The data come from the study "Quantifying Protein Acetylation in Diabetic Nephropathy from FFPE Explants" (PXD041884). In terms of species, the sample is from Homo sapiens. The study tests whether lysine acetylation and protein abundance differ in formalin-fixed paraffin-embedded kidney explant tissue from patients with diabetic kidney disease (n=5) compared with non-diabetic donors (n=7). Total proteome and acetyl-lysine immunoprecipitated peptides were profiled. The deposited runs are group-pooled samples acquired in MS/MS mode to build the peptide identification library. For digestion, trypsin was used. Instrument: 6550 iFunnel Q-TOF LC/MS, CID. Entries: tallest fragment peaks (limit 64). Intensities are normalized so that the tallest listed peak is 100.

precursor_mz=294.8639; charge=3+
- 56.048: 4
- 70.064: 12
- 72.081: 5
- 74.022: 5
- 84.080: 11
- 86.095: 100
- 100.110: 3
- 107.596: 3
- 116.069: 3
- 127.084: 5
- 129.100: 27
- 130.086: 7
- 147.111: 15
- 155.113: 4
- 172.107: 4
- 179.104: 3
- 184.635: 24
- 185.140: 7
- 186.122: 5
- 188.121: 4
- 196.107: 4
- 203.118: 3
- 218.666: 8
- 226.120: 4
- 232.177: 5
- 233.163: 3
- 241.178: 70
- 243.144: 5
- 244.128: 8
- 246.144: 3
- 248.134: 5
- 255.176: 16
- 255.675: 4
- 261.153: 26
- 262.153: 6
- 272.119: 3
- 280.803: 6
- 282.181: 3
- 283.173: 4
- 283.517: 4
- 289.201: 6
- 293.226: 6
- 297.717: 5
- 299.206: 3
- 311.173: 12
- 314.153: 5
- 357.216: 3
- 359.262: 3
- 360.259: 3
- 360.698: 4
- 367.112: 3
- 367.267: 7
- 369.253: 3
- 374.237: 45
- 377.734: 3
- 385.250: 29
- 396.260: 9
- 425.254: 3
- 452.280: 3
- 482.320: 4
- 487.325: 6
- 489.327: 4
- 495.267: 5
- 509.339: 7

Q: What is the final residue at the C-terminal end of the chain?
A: K, lysine.

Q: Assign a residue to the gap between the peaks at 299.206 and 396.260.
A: The residue matching the gap of 97.054 is proline (P), residue mass 97.053.

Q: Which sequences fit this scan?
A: LKGPLLNK
ID confidence: 0.99
Other contenders: none close

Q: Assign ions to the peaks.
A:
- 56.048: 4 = unknown
- 70.064: 12 = immonium P
- 72.081: 5 = unknown
- 74.022: 5 = unknown
- 84.080: 11 = immonium K-NH3
- 86.095: 100 = immonium L/I
- 100.110: 3 = unknown
- 107.596: 3 = unknown
- 116.069: 3 = unknown
- 127.084: 5 = unknown
- 129.100: 27 = y1-H2O
- 130.086: 7 = y1-NH3
- 147.111: 15 = y1
- 155.113: 4 = unknown
- 172.107: 4 = unknown
- 179.104: 3 = unknown
- 184.635: 24 = unknown
- 185.140: 7 = unknown
- 186.122: 5 = int. KG
- 188.121: 4 = unknown
- 196.107: 4 = unknown
- 203.118: 3 = unknown
- 218.666: 8 = unknown
- 226.120: 4 = unknown
- 232.177: 5 = unknown
- 233.163: 3 = unknown
- 241.178: 70 = unknown
- 243.144: 5 = y2-H2O
- 244.128: 8 = y2-NH3
- 246.144: 3 = unknown
- 248.134: 5 = unknown
- 255.176: 16 = b5++
- 255.675: 4 = unknown
- 261.153: 26 = y2
- 262.153: 6 = unknown
- 272.119: 3 = unknown
- 280.803: 6 = unknown
- 282.181: 3 = b3-NH3
- 283.173: 4 = int. KGP
- 283.517: 4 = unknown
- 289.201: 6 = unknown
- 293.226: 6 = unknown
- 297.717: 5 = unknown
- 299.206: 3 = b3
- 311.173: 12 = unknown
- 314.153: 5 = unknown
- 357.216: 3 = y3-NH3
- 359.262: 3 = unknown
- 360.259: 3 = unknown
- 360.698: 4 = unknown
- 367.112: 3 = unknown
- 367.267: 7 = unknown
- 369.253: 3 = unknown
- 374.237: 45 = y3
- 377.734: 3 = unknown
- 385.250: 29 = y7++
- 396.260: 9 = b4
- 425.254: 3 = unknown
- 452.280: 3 = unknown
- 482.320: 4 = unknown
- 487.325: 6 = y4
- 489.327: 4 = unknown
- 495.267: 5 = unknown
- 509.339: 7 = b5

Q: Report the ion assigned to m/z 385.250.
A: m/z 385.250 = y7++; the last 7 residues (KGPLLNK), charge 2+.